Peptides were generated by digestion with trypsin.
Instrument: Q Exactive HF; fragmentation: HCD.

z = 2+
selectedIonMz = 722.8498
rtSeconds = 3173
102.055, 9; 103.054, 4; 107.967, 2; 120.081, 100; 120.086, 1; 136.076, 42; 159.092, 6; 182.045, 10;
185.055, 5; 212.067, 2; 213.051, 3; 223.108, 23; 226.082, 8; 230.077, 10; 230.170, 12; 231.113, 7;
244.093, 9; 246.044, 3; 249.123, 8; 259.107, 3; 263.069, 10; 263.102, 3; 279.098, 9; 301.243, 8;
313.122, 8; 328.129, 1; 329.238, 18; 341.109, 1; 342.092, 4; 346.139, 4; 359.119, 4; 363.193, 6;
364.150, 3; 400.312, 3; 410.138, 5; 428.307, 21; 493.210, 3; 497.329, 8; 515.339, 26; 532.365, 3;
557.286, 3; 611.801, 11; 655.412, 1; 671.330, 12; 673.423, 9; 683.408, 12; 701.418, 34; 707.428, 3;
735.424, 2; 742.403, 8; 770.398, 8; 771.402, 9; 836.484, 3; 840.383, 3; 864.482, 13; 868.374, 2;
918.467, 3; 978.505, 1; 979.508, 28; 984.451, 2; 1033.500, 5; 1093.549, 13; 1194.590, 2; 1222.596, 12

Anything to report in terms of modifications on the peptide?
Yes, list a TMT 6/10/11-plex tag on the N-terminus.

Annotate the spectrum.
223.108 y2+, 329.238 b1+, 428.307 b2+, 515.339 b3+, 701.418 b4+, 864.482 b5+, 979.508 b6+, 1093.549 b7+, 1222.596 b8+, 497.329 b3-H2O+, 683.408 b4-H2O+, 301.243 a1+, 400.312 a2+, 673.423 a4+, 836.484 a5+, 226.082 internal NE-H2O, 230.077 internal DN, 244.093 internal NE, 279.098 internal YD, 341.109 internal DNE-H2O, 359.119 internal DNE, 102.055 imm. E, 120.081 imm. F, 136.076 imm. Y, 159.092 imm. W, 230.170 tag ion

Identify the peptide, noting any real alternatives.
(tmt)-VVSWYDNEFG (prob. 99%)